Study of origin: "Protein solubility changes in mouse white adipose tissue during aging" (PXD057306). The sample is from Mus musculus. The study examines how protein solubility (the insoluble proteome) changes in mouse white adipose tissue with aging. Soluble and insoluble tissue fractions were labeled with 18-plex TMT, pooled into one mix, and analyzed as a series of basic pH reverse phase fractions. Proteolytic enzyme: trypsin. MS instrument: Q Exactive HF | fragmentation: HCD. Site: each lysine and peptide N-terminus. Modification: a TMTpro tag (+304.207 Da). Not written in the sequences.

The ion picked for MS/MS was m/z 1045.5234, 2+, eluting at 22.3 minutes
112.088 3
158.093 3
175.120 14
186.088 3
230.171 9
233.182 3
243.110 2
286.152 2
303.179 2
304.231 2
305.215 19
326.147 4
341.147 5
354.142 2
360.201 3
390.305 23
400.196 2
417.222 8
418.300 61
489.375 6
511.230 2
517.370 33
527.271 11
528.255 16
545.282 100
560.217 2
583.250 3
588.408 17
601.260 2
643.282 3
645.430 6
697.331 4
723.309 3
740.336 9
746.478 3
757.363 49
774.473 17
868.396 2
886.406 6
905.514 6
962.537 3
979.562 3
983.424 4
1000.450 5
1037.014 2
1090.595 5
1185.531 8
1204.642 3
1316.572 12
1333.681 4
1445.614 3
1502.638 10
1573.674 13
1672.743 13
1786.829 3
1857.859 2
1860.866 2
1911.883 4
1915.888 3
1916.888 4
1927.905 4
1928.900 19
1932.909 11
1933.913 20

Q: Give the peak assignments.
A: 175.120 (y1), 303.179 (y2), 360.201 (y3), 417.222 (y4), 545.282 (y5), 757.363 (y7), 886.406 (y8), 1000.450 (y9), 1185.531 (y11), 1316.572 (y12), 1445.614 (y13), 723.309 (y13++), 1502.638 (y14), 1573.674 (y15), 1672.743 (y16), 418.300 (b1), 517.370 (b2), 588.408 (b3), 645.430 (b4), 774.473 (b5), 905.514 (b6), 962.537 (b7), 1090.595 (b8), 1204.642 (b9), 1333.681 (b10), 158.093 (y1-NH3), 286.152 (y2-NH3), 400.196 (y4-NH3), 528.255 (y5-NH3), 643.282 (y6-NH3), 740.336 (y7-NH3), 868.396 (y8-H2O), 983.424 (y9-NH3), 390.305 (a1), 489.375 (a2), 746.478 (a5), 1037.014 (precursor-NH3++), 186.088 (internal GQ), 243.110 (internal QN), 341.147 (internal NEP), 583.250 (internal PDQGGQ), 112.088 (Imm-R-NH3), 305.215 (whole tag)

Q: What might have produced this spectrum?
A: LVAGEMGQNEPDQGGQR
Estimated probability: 0.99
Also possible: nothing close